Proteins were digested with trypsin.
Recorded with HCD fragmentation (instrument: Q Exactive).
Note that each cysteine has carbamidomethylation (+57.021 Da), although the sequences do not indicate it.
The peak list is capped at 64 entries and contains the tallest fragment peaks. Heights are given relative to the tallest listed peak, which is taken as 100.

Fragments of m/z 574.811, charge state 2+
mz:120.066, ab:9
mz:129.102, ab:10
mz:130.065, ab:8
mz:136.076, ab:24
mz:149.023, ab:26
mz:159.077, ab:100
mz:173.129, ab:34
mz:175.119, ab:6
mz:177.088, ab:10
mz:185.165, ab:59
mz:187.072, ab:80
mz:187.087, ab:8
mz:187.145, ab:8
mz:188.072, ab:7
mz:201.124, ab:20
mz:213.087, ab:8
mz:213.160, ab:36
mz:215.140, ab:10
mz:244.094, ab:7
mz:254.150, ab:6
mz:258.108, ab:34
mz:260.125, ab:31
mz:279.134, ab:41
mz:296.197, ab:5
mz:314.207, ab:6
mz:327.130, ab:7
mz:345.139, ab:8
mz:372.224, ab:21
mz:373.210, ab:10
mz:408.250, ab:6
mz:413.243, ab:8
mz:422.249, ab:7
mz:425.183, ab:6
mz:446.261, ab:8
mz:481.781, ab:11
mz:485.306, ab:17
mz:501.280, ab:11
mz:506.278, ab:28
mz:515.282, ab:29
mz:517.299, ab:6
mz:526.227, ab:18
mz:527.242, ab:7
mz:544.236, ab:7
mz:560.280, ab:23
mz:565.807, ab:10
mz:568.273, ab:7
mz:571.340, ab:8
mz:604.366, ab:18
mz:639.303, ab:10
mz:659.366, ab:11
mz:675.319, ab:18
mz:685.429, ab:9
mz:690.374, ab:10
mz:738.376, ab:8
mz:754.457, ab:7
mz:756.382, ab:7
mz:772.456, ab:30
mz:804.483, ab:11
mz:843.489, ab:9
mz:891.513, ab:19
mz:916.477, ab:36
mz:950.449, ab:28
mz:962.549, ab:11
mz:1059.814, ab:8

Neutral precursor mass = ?
It comes to 1147.607 Da, via (m/z − 1.00728) × 2.

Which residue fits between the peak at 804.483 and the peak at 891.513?
It works out to 87.030, which fits serine (S) (residue mass 87.032).

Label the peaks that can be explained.
120.066 (y1 +T); 604.366 (y5); 804.483 (y7 +SI); 891.513 (y8 +S); 446.261 (y8^2); 962.549 (y9 +A); 481.781 (y9^2); 517.299 (y10^2 +A); 187.072 (b2 +DA); 258.108 (b3 +A); 345.139 (b4 +S); 916.477 (b9); 515.282 (b10^2 +L); 215.140 (y2-H2O); 327.130 (b4-H2O); 527.242 (b6-H2O); 506.278 (b10-H2O^2); 159.077 (a2); 565.807 (prec-H2O^2); 372.224 (int(KDK)); 485.306 (int(IKDK))

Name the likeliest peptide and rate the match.
DAASSIKDKLT (secure)

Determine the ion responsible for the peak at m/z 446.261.
The peak at m/z 446.261 belongs to y8^2, i.e. the last 8 residues (SSIKDKLT), charge 2+.

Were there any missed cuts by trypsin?
Missed sites: 2, after K7 and K9.